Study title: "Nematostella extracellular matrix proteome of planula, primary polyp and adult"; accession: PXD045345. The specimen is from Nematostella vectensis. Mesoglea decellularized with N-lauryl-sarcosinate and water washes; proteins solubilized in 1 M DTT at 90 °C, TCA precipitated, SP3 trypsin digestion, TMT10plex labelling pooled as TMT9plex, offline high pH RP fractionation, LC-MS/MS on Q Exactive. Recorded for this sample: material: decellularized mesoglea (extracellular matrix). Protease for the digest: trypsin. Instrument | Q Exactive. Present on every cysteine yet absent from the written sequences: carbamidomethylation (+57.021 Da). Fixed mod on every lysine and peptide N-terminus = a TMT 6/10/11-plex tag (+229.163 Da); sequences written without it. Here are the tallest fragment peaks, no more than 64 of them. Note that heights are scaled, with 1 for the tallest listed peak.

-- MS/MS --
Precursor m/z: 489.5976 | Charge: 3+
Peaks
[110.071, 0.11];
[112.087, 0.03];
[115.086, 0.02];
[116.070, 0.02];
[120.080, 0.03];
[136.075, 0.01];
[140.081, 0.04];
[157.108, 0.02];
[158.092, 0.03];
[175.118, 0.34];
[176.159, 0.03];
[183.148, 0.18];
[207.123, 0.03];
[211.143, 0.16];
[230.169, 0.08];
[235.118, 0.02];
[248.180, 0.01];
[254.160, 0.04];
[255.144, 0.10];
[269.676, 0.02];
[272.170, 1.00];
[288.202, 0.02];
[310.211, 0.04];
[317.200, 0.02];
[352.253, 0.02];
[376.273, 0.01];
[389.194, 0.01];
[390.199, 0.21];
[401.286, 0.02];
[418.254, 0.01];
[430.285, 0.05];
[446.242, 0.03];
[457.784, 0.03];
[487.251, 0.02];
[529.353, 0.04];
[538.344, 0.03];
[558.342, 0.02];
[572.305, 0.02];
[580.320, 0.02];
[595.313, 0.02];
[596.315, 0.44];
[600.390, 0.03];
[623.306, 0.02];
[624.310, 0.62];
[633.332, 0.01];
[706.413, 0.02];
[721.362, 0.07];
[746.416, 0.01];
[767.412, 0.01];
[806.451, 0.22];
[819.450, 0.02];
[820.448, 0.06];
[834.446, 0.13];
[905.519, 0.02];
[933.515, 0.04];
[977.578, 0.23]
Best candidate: CPHPLVFDPR
How sure: firm
Alternative assignments: nothing close
Mods: only the fixed ones
Formula: C64[13C]4H104N17[15N]O16S
Monoisotopic mass: 1465.7703 Da
Bonds covered: 8 of 9
Source protein: E1 ubiquitin-activating enzyme (NEMVEDRAFT_v1g129964, A7SSG6)
Location: 698-707
Organism: Nematostella vectensis
Fragment matches:
y2+: 272.170
b3+: 624.310
a3+: 596.315
y1+: 175.118
a5+: 806.451
b1+: 390.199
int PL-CO: 183.148
int PL: 211.143
b5+: 834.446
immonium H: 110.071
y2-NH3+: 255.144
cleaved tag: 230.169
b4+: 721.362
int PLV: 310.211
b6+: 933.515
y2-H2O+: 254.160
immonium F: 120.080
immonium R-NH3: 112.087
y1-NH3+: 158.092
int PH-CO: 207.123
b2+: 487.251
int PLVFD: 572.305
a6+: 905.519
int PH: 235.118
y1-H2O+: 157.108
y5+: 633.332
y6+: 746.416